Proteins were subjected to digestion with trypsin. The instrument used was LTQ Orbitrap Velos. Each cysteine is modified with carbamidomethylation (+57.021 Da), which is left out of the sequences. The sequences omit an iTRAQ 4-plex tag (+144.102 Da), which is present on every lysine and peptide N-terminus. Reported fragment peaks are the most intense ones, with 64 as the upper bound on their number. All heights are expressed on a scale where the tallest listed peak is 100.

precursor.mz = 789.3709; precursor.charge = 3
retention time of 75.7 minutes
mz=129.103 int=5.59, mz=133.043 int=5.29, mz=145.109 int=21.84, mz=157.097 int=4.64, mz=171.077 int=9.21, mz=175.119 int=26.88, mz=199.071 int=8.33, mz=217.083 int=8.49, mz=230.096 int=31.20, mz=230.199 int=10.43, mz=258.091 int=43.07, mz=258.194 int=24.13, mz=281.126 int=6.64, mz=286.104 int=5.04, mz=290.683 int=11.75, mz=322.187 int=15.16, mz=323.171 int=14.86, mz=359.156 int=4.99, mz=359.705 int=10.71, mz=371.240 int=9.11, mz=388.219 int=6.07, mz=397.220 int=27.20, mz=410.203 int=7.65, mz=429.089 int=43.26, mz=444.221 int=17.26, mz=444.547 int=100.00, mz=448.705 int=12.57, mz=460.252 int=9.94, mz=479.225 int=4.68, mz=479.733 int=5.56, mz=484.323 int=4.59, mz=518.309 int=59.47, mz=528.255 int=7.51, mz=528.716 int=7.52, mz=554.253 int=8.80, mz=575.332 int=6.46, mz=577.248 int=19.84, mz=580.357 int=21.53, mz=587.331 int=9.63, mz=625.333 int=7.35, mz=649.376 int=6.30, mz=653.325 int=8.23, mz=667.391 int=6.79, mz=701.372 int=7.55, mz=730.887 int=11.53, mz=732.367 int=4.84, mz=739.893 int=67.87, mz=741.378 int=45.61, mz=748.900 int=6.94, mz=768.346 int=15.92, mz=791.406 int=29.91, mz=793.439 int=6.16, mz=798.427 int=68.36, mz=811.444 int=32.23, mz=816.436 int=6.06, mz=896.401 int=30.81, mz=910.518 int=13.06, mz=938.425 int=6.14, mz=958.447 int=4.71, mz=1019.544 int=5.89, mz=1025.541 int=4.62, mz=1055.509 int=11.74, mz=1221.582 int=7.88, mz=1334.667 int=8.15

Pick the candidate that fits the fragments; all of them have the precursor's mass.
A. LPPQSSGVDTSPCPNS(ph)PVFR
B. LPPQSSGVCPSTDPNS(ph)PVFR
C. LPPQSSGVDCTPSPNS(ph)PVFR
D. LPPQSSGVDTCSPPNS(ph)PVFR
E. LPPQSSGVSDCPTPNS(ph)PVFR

(A)
b and y ion matches: 13 for A, 10 for B, 11 for C, 11 for D and 10 for E.

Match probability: 99%
Fragment matches: 798.427 (y7-H3PO4) | 518.309 (y4) | 811.444 (b7) | 896.401 (y7) | 175.119 (y1) | 258.194 (b1) | 145.109 (tag ion) | 580.357 (b4) | 577.248 (y9^2) | 322.187 (y2) | 323.171 (PPQ internal) | 910.518 (b8) | 448.705 (y7^2) | 1055.509 (y9-H3PO4) | 230.199 (a1) | 587.331 (y5-H3PO4) | 554.253 (PPQSSG internal) | 410.203 (PPQS internal) | 701.372 (y6-H3PO4) | 528.716 (y8^2) | 528.255 (y9-H3PO4^2) | 667.391 (b5) | 649.376 (b5-H2O) | 793.439 (b7-H2O) | 479.733 (y8-H3PO4^2) | 133.043 (imm(C(cam))) | 359.156 (SGVD internal) | 1025.541 (b9)